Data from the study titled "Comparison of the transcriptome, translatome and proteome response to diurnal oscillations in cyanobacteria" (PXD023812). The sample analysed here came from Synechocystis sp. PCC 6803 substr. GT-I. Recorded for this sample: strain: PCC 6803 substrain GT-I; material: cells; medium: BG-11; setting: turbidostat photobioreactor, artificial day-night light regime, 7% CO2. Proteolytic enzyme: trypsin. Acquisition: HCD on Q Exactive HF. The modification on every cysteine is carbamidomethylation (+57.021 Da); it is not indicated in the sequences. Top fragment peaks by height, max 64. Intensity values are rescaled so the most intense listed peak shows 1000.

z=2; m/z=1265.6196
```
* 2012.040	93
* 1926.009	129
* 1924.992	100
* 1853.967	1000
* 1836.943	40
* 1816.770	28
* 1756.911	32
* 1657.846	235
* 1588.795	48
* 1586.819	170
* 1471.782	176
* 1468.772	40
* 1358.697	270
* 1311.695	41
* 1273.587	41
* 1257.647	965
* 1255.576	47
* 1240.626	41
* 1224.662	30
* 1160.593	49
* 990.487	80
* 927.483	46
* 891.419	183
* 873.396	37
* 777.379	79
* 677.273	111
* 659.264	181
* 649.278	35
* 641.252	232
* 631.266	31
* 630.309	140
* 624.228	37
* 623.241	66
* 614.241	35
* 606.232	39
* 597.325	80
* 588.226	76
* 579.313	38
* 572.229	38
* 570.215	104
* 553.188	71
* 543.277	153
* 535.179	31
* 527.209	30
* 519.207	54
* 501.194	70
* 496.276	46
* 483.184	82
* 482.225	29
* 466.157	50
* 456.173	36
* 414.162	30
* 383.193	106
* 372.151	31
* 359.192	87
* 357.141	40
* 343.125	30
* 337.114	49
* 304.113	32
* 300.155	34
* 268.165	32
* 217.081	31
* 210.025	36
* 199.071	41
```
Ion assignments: 199.071 internal SE-H2O | 217.081 internal SE | 268.165 internal APV | 300.155 internal ADL | 304.113 internal SSE | 343.125 b4-H2O+ | 359.192 y3+ | 383.193 internal PVAD | 496.276 internal PVADL | 501.194 b6-H2O+ | 519.207 b6+ | 543.277 y5+ | 588.226 b7-H2O+ | 597.325 internal PVADLT | 606.232 b7+ | 630.309 y6+ | 649.278 a8+ | 659.264 b8-H2O+ | 677.273 b8+ | 777.379 y7+ | 873.396 b10+ | 891.419 y8+ | 927.483 y18++ | 990.487 y9+ | 1160.593 y11+ | 1240.626 y12-NH3+ | 1255.576 b14-H2O+ | 1257.647 y12+ | 1273.587 b14+ | 1358.697 y13+ | 1471.782 y14+ | 1586.819 y15+ | 1657.846 y16+ | 1756.911 y17+ | 1836.943 y18-NH3+ | 1853.967 y18+ | 1924.992 y19+ | 1926.009 y19+ 13C | 2012.040 y20+
ID: GSSESASAPVADLTPGLVNFSPSPDK
ID confidence: 0.99
Modifications: none | Molecular formula: C109H172N28O41 | Calculated monoisotopic mass: 2529.2235 Da | Precursor mass error: +0.5 ppm | Source protein: Slr0937 protein (slr0937, P74302) | Taxon: Synechocystis sp. | Neutral mass: 2529.225 Da | Residues the ladder does not order: G1-A6, G16-L17, P22-S23, P24-K26